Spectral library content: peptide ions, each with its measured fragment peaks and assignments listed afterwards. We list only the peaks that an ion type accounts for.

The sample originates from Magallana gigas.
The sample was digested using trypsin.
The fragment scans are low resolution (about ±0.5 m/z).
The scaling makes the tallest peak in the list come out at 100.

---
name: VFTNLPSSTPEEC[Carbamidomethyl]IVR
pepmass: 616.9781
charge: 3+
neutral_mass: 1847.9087
peak_list:
- {mz: 451.89, intensity: 79, ion: "y7(2+)"}
- {mz: 465.43, intensity: 14, ion: "b9-H2O(2+)"}
- {mz: 502.44, intensity: 7, ion: "y8(2+)"}
- {mz: 522.94, intensity: 9, ion: "b10(2+)"}
- {mz: 547.40, intensity: 8, ion: "y4"}
- {mz: 558.34, intensity: 18, ion: "b5-NH3"}
- {mz: 559.49, intensity: 4, ion: "b5-NH3 13C"}
- {mz: 575.34, intensity: 35, ion: "b5"}
- {mz: 576.42, intensity: 7, ion: "b5 13C"}
- {mz: 589.43, intensity: 6, ion: "y10(2+)"}
- {mz: 637.98, intensity: 100, ion: "y11(2+)"}
- {mz: 676.39, intensity: 8, ion: "y5"}
- {mz: 751.51, intensity: 6, ion: "y13(2+)"}
- {mz: 759.52, intensity: 6, ion: "b7"}
- {mz: 802.17, intensity: 9, ion: "y14(2+)"}
- {mz: 838.07, intensity: 6, ion: "b15(2+)"}
- {mz: 902.45, intensity: 37, ion: "y7"}
- {mz: 903.47, intensity: 12, ion: "y7 13C"}
- {mz: 947.49, intensity: 14, ion: "b9"}
How sure: confident, 99%

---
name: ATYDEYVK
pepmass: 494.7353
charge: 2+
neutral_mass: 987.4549
peak_list:
- {mz: 145.08, intensity: 3, ion: "a2"}
- {mz: 173.07, intensity: 12, ion: "b2"}
- {mz: 408.95, intensity: 16, ion: "y6(2+)"}
- {mz: 451.25, intensity: 3, ion: "b4"}
- {mz: 459.19, intensity: 5, ion: "y7(2+)"}
- {mz: 485.86, intensity: 100, ion: "prec-H2O(2+)"}
- {mz: 538.27, intensity: 3, ion: "y4"}
- {mz: 562.25, intensity: 8, ion: "b5-H2O"}
- {mz: 653.30, intensity: 14, ion: "y5"}
- {mz: 654.50, intensity: 5, ion: "y5 13C"}
- {mz: 743.31, intensity: 2, ion: "b6"}
- {mz: 816.40, intensity: 82, ion: "y6"}
- {mz: 817.41, intensity: 31, ion: "y6 13C"}
- {mz: 824.34, intensity: 4, ion: "b7-H2O"}
- {mz: 825.35, intensity: 2, ion: "b7-H2O 13C"}
- {mz: 842.38, intensity: 5, ion: "b7"}
- {mz: 843.43, intensity: 3, ion: "b7 13C"}
How sure: confident, 99%

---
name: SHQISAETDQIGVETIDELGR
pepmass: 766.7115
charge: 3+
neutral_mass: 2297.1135
peak_list:
- {mz: 549.42, intensity: 25, ion: "b10(2+)"}
- {mz: 589.35, intensity: 75, ion: "y5"}
- {mz: 590.35, intensity: 27, ion: "y5 13C"}
- {mz: 605.93, intensity: 53, ion: "b11(2+)"}
- {mz: 684.04, intensity: 100, ion: "b13(2+)"}
- {mz: 748.54, intensity: 91, ion: "b14(2+)"}
- {mz: 799.12, intensity: 37, ion: "b15(2+)"}
- {mz: 803.49, intensity: 88, ion: "y7"}
- {mz: 855.55, intensity: 37, ion: "b16(2+)"}
- {mz: 913.26, intensity: 84, ion: "b17(2+)"}
- {mz: 932.53, intensity: 94, ion: "y8"}
- {mz: 933.46, intensity: 27, ion: "y8 13C"}
- {mz: 977.59, intensity: 45, ion: "b18(2+)"}
- {mz: 1034.17, intensity: 92, ion: "b19(2+)"}
- {mz: 1062.69, intensity: 24, ion: "b20(2+)"}
How sure: confident, 99%

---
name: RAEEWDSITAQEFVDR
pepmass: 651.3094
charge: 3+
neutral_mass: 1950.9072
peak_list:
- {mz: 357.26, intensity: 24, ion: "b3"}
- {mz: 389.27, intensity: 100, ion: "y3"}
- {mz: 390.26, intensity: 30, ion: "y3 13C"}
- {mz: 483.34, intensity: 26, ion: "y8(2+)"}
- {mz: 536.07, intensity: 90, ion: "y4"}
- {mz: 544.83, intensity: 62, ion: "b9(2+)"}
- {mz: 580.37, intensity: 31, ion: "b10(2+)"}
- {mz: 665.34, intensity: 44, ion: "y5"}
- {mz: 708.92, intensity: 83, ion: "b12(2+)"}
- {mz: 782.56, intensity: 49, ion: "b13(2+)"}
- {mz: 793.34, intensity: 46, ion: "y6"}
- {mz: 864.55, intensity: 35, ion: "y7"}
- {mz: 874.49, intensity: 34, ion: "b7"}
- {mz: 889.54, intensity: 30, ion: "b15(2+) or y15-H2O(2+)"}
- {mz: 965.37, intensity: 49, ion: "y8"}
- {mz: 987.37, intensity: 32, ion: "b8"}
How sure: confident, 99%

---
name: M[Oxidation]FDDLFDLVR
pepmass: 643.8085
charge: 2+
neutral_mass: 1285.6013
peak_list:
- {mz: 267.20, intensity: 21, ion: "a2"}
- {mz: 274.26, intensity: 17, ion: "y2"}
- {mz: 295.21, intensity: 24, ion: "b2"}
- {mz: 387.42, intensity: 37, ion: "y3"}
- {mz: 410.28, intensity: 19, ion: "b3"}
- {mz: 502.34, intensity: 93, ion: "y4"}
- {mz: 503.32, intensity: 13, ion: "y4 13C"}
- {mz: 525.21, intensity: 23, ion: "b4"}
- {mz: 610.25, intensity: 15, ion: "a5"}
- {mz: 620.29, intensity: 15, ion: "b5-H2O"}
- {mz: 635.01, intensity: 100, ion: "prec-H2O(2+)"}
- {mz: 649.43, intensity: 48, ion: "y5"}
- {mz: 650.45, intensity: 21, ion: "y5 13C"}
- {mz: 762.54, intensity: 36, ion: "y6"}
- {mz: 763.56, intensity: 15, ion: "y6 13C"}
- {mz: 785.32, intensity: 29, ion: "b6"}
- {mz: 877.51, intensity: 55, ion: "y7"}
- {mz: 878.52, intensity: 21, ion: "y7 13C"}
- {mz: 900.31, intensity: 16, ion: "b7"}
- {mz: 992.50, intensity: 98, ion: "y8"}
- {mz: 993.51, intensity: 37, ion: "y8 13C"}
- {mz: 1013.40, intensity: 12, ion: "b8"}
- {mz: 1112.47, intensity: 22, ion: "b9"}
How sure: confident, 99%